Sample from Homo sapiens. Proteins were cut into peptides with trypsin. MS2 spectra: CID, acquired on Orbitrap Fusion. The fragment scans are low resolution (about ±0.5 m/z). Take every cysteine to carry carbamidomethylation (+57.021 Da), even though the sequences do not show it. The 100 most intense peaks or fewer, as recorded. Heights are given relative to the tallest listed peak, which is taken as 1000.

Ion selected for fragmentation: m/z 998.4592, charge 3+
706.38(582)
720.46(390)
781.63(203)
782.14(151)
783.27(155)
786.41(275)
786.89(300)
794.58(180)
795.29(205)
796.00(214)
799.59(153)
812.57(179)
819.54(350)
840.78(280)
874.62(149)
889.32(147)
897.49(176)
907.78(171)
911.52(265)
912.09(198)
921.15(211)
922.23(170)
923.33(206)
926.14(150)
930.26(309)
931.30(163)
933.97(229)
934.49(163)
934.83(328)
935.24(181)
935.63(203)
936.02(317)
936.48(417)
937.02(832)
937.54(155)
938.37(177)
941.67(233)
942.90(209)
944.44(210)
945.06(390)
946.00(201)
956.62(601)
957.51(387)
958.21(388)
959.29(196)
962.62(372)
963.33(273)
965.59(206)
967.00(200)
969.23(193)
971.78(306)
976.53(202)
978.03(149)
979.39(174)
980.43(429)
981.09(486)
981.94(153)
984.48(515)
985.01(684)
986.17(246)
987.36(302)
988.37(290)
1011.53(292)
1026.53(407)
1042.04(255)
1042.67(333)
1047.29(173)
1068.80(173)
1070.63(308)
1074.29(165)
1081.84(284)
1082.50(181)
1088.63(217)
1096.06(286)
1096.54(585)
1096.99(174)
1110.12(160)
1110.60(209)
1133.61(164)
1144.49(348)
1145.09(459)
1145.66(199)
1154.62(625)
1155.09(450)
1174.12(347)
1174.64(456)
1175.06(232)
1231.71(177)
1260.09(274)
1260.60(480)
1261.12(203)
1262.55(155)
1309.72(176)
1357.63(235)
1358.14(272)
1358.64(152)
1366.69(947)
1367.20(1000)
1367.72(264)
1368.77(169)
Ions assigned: 706.38: y6; 819.54: y7; 911.52: b8; 956.62: y8; 957.51: y8 13C; 962.62: b16^2; 984.48: y16^2; 1026.53: b9; 1042.04: y17^2; 1070.63: y9; 1144.49: b19^2; 1154.62: y19^2; 1366.69: b23^2
Best candidate: (-17.03)-QTSEEKPKDSEELEYFNHISIEDSR
Est. probability: 90%
Calculated mass: 2992.3574 Da
Precursor mass error: -0.5 ppm
Matched intensity: 21%
Backbone bonds with an ion: 8 of 24
Order not shown by the fragments: Q1-K6, P7-K8, S10-F16, S20-D23, S24-R25